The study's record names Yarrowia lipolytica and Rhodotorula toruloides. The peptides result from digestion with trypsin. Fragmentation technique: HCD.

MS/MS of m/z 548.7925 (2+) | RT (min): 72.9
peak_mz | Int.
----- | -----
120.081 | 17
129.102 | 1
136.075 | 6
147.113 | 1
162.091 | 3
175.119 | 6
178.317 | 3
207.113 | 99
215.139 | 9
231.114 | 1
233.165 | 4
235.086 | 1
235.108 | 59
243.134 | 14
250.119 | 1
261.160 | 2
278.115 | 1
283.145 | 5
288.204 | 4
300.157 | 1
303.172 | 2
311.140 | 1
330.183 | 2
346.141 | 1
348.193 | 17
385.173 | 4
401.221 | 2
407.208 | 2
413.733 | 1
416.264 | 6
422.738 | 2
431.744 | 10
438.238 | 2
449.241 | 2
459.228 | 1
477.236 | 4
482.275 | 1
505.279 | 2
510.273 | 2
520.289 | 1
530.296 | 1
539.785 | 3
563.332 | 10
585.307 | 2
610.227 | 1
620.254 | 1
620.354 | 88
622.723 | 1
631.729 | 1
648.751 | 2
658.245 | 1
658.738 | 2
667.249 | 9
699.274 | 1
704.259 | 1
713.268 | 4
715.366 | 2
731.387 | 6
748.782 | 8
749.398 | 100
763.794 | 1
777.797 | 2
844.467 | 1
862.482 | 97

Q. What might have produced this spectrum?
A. SFLEGFQLR
Assignment confidence: 0.99
Close rivals: none close

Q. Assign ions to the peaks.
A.
ion	m/z
immonium F	120.081
y1	175.119
a2	207.113
internal-LE-CO	215.139
internal-FL-CO	233.165
b2	235.108
internal-LE	243.134
internal-FL	261.160
y2	288.204
internal-LEG	300.157
b3-H2O	330.183
b3	348.193
y3	416.264
y7-H2O^2+	422.738
y7^2+	431.744
a4	449.241
b4-H2O	459.228
b4	477.236
y8^2+	505.279
prec-H2O^2+	539.785
y4	563.332
y5	620.354
y6-H2O	731.387
y6	749.398
y7-H2O	844.467
y7	862.482

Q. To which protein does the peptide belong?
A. Putative ATP-binding cassette ABC transporter (FGENESH: predicted gene_6.318, A0A0K3CG85, Rhodotorula toruloides), residues 340 to 348; it is shared, with other genes numbering 2.

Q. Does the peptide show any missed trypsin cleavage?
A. None present.

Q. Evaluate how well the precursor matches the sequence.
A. The expected m/z is 548.7929, making the error -0.8 ppm.